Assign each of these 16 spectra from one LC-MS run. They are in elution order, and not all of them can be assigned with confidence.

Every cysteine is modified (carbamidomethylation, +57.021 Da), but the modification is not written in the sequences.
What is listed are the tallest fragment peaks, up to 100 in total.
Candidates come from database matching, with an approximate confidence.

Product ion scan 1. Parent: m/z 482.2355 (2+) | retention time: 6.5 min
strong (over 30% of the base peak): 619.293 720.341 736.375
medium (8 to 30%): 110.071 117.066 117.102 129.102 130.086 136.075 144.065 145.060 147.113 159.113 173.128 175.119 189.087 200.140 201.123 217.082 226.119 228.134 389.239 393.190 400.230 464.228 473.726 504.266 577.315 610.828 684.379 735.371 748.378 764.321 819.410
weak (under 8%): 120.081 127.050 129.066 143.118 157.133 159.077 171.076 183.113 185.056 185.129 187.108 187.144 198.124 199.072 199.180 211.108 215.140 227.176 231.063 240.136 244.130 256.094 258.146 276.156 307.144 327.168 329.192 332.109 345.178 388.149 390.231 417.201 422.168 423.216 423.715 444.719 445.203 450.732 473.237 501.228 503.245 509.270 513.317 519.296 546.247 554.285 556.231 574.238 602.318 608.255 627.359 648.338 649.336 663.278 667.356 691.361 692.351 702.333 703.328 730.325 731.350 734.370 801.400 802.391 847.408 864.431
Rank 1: no reliable match

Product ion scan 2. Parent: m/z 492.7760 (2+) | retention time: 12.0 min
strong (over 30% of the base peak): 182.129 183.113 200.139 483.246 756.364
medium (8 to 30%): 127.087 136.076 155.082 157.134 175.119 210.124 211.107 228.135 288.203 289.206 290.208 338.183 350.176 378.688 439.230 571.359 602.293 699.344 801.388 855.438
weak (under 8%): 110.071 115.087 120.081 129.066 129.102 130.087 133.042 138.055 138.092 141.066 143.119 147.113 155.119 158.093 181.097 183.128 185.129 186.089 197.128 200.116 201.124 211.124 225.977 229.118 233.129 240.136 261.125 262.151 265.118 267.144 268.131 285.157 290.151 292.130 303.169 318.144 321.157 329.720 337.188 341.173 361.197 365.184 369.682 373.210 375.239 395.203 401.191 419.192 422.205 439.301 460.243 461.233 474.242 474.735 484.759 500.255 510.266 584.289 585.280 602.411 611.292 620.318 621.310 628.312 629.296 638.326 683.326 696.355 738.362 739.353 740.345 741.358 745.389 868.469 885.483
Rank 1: VEGQPVSIR
Confidence: moderate
Fragment annotation: y5 571.359; y1 175.119; y2 288.203; b2-H2O 211.107; a2 201.124; b2 229.118; y8 885.483; y1-NH3 158.093; y3 375.239; y8-NH3 868.469; b3-H2O 268.131
Probably co-isolated: QVGPYTYR (2+, m/z 492.25): b2 228.135; b3 285.157; y2 338.183; y3 439.230; y4 602.293; y5 699.344; y6 756.364; y7 855.438

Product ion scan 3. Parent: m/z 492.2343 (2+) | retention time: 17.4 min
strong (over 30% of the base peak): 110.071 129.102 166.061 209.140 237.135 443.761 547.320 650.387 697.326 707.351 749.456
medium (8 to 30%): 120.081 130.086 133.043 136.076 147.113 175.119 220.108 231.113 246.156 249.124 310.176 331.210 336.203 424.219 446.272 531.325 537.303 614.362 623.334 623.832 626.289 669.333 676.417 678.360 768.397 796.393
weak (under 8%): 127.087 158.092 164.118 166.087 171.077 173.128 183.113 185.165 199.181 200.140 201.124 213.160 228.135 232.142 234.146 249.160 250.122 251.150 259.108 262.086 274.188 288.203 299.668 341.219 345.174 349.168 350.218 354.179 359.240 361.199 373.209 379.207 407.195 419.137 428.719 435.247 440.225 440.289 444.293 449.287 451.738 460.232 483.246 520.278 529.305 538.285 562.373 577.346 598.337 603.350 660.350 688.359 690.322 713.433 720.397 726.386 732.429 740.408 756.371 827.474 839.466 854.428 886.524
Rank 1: EFCTSLAR
Confidence: very strong
Fragment annotation: y6 707.351; y5 547.320; imm C(cam) 133.043; y4 446.272; a2 249.124; y1 175.119; imm F 120.081; y2 246.156; y3 359.240; b3-H2O 419.137; y6(2+) 354.179; b2-H2O 259.108; y6-H2O(2+) 345.174; y1-NH3 158.092; y5-H2O 529.305; y6-NH3 690.322
Probably co-isolated: RPGEEGAVM[+15.9949]SLVGR (3+, m/z 491.92): y2 232.142; y3 331.210; b4 440.225; y4 444.293; y5 531.325; b6 626.289; y6 678.360; b7 697.326; b8 796.393

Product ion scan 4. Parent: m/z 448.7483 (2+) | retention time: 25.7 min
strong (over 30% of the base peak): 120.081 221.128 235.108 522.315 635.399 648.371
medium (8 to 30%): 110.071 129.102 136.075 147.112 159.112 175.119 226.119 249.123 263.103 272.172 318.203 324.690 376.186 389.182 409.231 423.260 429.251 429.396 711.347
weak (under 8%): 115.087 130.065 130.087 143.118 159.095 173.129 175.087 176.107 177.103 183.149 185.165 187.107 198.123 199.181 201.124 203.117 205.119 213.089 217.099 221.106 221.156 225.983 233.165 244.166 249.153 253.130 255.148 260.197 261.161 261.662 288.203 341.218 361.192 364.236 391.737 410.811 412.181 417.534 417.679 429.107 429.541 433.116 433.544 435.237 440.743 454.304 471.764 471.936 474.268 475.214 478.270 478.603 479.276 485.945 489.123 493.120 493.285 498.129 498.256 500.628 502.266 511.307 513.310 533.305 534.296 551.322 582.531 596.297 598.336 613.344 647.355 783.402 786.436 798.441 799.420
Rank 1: TFPQYLK
Confidence: moderate
Fragment annotation: a2 221.128; y5 648.371; imm F 120.081; y5(2+) 324.690; int(PQY) 389.182; y1-H2O 129.102; imm Y 136.075; y1 147.112; b2 249.123; y3 423.260; int(PQYL) 502.266; y1-NH3 130.087; y4 551.322; y2 260.197; y4-NH3 534.296; y4-H2O 533.305

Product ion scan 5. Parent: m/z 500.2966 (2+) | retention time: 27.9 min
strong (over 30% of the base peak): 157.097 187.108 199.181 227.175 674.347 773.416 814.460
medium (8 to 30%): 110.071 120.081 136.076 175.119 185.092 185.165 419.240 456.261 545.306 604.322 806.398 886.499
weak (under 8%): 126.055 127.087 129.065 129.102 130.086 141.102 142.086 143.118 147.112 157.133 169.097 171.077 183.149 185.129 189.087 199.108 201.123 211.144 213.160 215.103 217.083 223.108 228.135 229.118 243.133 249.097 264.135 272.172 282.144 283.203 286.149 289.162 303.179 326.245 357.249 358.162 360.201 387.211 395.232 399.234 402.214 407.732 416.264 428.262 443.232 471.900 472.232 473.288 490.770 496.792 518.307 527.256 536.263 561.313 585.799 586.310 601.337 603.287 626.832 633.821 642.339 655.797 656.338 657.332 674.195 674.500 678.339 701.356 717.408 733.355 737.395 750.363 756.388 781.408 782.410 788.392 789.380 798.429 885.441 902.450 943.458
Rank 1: LLVEEIQR
Confidence: strong
Competing matches: LLVEELQR (very weak)
I/L variants: identical fragment masses.
Fragment annotation for the first candidate: y6 773.416; a2 199.181; y5 674.347; b2 227.175; y4 545.306; y7 886.499; y1 175.119; int(LV-CO) 185.165; y3 416.264; int(VE-CO) 201.123; int(VE) 229.118; int(LV) 213.160; y5-H2O 656.338; y6(2+) 387.211; y2 303.179; int(VEE) 358.162; y2-NH3 286.149; b3 326.245; y6-NH3 756.388; y3-NH3 399.234; int(EI) 243.133
Probably co-isolated: SPPLMIAGGR (2+, m/z 499.78): b2 185.092; b3 282.144; y3 289.162; y4 360.201; b4 395.232; y6 604.322; y7 717.408; y8 814.460

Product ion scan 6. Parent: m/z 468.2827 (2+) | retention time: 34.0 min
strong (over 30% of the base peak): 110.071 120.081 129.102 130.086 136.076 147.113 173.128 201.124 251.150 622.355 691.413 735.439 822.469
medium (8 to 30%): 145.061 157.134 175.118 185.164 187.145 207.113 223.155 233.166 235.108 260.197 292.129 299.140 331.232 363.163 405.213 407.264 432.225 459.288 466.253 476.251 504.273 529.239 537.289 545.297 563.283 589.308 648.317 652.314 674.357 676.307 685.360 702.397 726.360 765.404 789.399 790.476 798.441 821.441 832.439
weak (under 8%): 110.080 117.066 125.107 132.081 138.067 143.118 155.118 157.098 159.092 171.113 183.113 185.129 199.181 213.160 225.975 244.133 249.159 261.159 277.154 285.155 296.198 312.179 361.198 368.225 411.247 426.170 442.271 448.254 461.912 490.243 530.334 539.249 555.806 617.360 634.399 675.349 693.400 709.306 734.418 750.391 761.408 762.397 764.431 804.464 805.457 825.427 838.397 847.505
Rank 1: LSIYQAIK
Confidence: very strong
Fragment annotation: y7 822.469; y1 147.113; y6 735.439; imm Y 136.076; y5 622.355; y1-H2O 129.102; a2 173.128; b2 201.124; y1-NH3 130.086; y2 260.197; y3 331.232; int(YQA) 363.163; int(IYQA) 476.251; y4 459.288; int(IYQ) 405.213; b3-H2O 296.198; y6(2+) 368.225; b2-H2O 183.113; y7-H2O 804.464; y4-NH3 442.271
Probably co-isolated: YYVTIIDAPGHR (3+, m/z 468.91): y1 175.118; y2 312.179; y4 466.253; y5 537.289; y6 652.314; y7 765.404

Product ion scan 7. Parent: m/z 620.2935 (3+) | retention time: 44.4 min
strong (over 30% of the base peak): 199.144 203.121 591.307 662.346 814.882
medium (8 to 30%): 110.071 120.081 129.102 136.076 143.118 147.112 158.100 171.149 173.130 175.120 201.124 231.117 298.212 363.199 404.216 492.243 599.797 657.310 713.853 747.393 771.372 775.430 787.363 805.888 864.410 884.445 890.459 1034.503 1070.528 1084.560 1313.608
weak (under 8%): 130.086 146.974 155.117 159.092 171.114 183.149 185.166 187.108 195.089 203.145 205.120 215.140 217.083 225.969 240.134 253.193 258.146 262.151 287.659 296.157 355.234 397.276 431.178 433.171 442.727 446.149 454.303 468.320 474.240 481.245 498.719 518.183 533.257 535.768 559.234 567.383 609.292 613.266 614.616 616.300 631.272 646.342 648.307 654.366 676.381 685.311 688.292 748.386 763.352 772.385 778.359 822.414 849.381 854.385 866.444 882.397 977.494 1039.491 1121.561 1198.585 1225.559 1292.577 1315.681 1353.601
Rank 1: unidentified
A peptide near this m/z would explain some peaks: VVVVGIGNSGSDIAVETSR (3+, m/z 620.33): y1 175.120; b2 199.144; y2 262.151; b3 298.212; y3 363.199; b5 454.303; y4 492.243; b6 567.383; y5 591.307; y6 662.346; y7 775.430; y8 890.459; y9 977.494; b12 1084.560

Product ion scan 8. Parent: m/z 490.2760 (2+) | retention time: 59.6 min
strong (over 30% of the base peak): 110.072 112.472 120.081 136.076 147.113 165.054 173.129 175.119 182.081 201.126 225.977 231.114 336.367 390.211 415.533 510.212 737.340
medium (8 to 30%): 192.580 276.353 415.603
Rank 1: no reliable match

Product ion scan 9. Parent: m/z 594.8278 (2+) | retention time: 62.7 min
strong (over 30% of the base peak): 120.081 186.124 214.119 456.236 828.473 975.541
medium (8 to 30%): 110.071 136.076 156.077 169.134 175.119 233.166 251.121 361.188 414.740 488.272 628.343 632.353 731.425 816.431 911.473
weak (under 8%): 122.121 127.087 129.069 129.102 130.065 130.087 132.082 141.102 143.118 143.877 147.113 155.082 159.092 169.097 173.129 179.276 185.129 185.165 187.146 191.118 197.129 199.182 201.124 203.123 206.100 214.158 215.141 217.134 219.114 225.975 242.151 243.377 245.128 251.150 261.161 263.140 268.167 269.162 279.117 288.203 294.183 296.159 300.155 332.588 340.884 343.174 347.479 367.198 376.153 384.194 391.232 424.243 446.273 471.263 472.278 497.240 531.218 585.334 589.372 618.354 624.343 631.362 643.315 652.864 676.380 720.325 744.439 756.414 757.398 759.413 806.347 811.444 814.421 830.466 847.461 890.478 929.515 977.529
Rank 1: NVFPVWTLGR
Confidence: strong
Fragment annotation: y7 828.473; a2 186.124; imm F 120.081; b2 214.119; y8 975.541; y5 632.353; y7(2+) 414.740; y8(2+) 488.272; b3 361.188; y1 175.119; int(PV-CO) 169.134; y6 731.425; int(PV) 197.129; y4 446.273; imm W 159.092; int(FP) 245.128; int(TL-CO) 187.146; y7-NH3 811.444; int(FP-CO) 217.134; int(TL) 215.141; b3-H2O 343.174

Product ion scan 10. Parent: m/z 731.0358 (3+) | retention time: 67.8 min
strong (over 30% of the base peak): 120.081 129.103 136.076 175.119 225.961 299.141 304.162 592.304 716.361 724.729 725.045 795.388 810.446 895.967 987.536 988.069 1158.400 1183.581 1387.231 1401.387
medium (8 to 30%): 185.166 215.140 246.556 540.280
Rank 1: no reliable match

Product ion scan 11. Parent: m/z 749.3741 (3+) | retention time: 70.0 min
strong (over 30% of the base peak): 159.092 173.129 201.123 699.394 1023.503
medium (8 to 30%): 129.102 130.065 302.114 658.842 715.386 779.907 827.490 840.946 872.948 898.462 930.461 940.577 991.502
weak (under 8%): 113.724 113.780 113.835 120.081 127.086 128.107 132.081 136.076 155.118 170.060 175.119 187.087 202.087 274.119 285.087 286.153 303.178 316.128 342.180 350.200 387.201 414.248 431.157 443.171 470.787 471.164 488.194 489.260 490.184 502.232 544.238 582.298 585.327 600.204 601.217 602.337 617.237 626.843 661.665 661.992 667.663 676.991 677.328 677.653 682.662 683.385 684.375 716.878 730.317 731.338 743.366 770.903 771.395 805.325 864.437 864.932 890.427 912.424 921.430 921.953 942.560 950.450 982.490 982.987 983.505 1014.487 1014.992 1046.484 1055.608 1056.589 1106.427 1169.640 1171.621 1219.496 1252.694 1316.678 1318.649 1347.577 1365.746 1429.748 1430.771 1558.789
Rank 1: no reliable match

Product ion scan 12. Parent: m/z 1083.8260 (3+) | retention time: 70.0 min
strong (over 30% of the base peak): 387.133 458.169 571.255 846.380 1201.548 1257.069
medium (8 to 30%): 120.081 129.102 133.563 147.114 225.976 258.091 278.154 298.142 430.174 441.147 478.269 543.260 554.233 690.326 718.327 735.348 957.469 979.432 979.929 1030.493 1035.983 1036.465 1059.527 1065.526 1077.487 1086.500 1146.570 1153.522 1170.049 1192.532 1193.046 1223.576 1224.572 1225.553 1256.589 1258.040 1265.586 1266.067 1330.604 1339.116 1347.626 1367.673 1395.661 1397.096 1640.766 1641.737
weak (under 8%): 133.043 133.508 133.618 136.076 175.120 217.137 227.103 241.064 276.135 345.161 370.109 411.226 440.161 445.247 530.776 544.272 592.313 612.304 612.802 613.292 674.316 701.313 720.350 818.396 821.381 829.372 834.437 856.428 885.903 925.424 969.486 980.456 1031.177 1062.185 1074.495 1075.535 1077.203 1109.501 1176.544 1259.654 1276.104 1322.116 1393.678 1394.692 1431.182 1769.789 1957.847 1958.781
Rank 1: none found

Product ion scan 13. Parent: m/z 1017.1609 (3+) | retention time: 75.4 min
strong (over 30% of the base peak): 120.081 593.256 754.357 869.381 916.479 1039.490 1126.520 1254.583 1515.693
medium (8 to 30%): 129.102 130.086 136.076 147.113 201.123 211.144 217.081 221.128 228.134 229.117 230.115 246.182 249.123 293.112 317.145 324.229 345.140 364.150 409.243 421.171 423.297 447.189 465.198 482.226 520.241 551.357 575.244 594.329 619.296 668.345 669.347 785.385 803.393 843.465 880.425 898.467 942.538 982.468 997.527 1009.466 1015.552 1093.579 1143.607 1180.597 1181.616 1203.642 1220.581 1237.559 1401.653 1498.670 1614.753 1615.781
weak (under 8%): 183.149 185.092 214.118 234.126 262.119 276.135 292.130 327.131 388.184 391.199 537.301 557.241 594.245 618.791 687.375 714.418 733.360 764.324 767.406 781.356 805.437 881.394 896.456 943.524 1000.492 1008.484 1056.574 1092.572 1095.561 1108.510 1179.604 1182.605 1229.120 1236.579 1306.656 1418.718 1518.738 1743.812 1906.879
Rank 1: none found

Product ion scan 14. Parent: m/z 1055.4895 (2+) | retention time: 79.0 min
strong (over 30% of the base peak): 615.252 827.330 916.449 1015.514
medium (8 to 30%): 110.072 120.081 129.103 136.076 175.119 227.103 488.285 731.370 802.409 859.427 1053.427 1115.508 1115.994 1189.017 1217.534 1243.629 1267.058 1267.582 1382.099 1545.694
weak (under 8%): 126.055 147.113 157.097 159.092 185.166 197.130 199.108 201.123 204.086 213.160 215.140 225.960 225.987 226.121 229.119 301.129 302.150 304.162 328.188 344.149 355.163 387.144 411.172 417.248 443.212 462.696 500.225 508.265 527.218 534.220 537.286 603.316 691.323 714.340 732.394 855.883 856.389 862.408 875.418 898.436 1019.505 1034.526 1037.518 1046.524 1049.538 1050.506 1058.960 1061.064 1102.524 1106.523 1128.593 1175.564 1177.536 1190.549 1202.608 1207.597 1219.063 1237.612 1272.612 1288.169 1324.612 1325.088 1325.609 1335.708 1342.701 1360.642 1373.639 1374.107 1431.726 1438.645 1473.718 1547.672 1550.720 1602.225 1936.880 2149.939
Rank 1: no confident match

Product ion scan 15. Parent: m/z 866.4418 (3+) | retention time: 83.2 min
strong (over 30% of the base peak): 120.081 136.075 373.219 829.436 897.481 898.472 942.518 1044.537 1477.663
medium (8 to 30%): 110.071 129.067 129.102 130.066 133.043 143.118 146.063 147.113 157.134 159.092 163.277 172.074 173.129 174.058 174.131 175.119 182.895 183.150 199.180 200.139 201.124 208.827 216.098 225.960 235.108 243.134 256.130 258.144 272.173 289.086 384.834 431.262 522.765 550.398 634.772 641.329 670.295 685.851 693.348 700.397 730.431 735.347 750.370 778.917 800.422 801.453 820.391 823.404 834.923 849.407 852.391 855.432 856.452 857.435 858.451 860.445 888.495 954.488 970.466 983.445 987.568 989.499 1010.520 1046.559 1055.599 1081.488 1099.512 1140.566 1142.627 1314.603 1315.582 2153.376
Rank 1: SNHNEITSVSSEAVSLLEEVVTPR
Confidence: strong
Fragment annotation: y7 829.436; y8 942.518; y3 373.219; y1 175.119; y10 1142.627; y2 272.173; y6 700.397; b12-NH3(2+) 634.772; imm H 110.071; p-H2O(3+) 860.445; y9 1055.599; b13-NH3(2+) 670.295

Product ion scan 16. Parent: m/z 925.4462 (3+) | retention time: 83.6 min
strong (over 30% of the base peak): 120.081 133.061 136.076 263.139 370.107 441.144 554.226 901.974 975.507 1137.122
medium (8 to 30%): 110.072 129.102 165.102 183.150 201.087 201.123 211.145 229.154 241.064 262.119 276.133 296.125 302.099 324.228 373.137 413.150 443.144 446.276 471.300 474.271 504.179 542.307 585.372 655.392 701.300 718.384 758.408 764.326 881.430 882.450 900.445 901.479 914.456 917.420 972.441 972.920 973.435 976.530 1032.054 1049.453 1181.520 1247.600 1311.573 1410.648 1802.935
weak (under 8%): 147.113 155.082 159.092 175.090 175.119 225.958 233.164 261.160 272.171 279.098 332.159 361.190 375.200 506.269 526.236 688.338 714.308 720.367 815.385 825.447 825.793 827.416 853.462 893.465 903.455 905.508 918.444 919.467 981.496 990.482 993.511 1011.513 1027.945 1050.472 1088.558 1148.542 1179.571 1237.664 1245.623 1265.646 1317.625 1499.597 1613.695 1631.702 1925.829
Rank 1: unassigned

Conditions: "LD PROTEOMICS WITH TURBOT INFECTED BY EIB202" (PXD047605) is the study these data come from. The biological source of the sample is Scophthalmus maximus. Digested with trypsin. MS/MS on Q Exactive HF, fragmentation by HCD.